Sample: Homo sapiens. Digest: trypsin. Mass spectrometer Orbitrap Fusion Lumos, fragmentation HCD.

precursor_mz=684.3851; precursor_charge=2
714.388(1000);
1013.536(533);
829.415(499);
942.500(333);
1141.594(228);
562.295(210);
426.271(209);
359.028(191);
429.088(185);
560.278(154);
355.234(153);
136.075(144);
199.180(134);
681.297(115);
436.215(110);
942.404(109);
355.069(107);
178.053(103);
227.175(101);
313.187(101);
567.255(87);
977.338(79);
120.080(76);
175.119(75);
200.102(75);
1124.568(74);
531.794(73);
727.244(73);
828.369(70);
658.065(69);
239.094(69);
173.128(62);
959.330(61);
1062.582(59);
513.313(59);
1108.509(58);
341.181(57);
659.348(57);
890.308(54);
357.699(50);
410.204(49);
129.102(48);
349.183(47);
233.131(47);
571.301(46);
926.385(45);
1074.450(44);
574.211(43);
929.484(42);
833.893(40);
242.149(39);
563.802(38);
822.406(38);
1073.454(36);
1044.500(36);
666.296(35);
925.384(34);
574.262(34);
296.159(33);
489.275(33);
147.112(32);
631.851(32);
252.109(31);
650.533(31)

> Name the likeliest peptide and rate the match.
LLQAIDPQSNIR
Match confidence: 99%

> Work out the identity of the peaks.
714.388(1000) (y6);
1013.536(533) (y9);
829.415(499) (y7);
942.500(333) (y8);
1141.594(228) (y10);
562.295(210) (y10-H2O^2);
426.271(209) (b4);
359.028(191) (?);
429.088(185) (?);
560.278(154) (?);
355.234(153) (b3);
136.075(144) (?);
199.180(134) (a2);
681.297(115) (?);
436.215(110) (?);
942.404(109) (?);
355.069(107) (?);
178.053(103) (?);
227.175(101) (b2);
313.187(101) (internal LQA);
567.255(87) (?);
977.338(79) (?);
120.080(76) (?);
175.119(75) (y1);
200.102(75) (internal QA);
1124.568(74) (y10-NH3);
531.794(73) (?);
727.244(73) (?);
828.369(70) (?);
658.065(69) (?);
239.094(69) (?);
173.128(62) (?);
959.330(61) (?);
1062.582(59) (?);
513.313(59) (?);
1108.509(58) (?);
341.181(57) (?);
659.348(57) (?);
890.308(54) (?);
357.699(50) (y6^2);
410.204(49) (?);
129.102(48) (?);
349.183(47) (y6-NH3^2);
233.131(47) (?);
571.301(46) (y10^2);
926.385(45) (?);
1074.450(44) (?);
574.211(43) (?);
929.484(42) (?);
833.893(40) (?);
242.149(39) (internal LQ);
563.802(38) (?);
822.406(38) (?);
1073.454(36) (?);
1044.500(36) (?);
666.296(35) (?);
925.384(34) (?);
574.262(34) (?);
296.159(33) (?);
489.275(33) (y4);
147.112(32) (?);
631.851(32) (?);
252.109(31) (?);
650.533(31) (?)

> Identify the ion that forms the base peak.
m/z 714.388 is labelled y6, which refers to the last 6 residues (PQSNIR), charge 1+.

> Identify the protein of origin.
Mediator of RNA polymerase II transcription subunit 26 (MED26, O95402), residues 15 to 26.

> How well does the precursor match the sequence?
Calculated m/z: 684.3857; error: -0.9 ppm.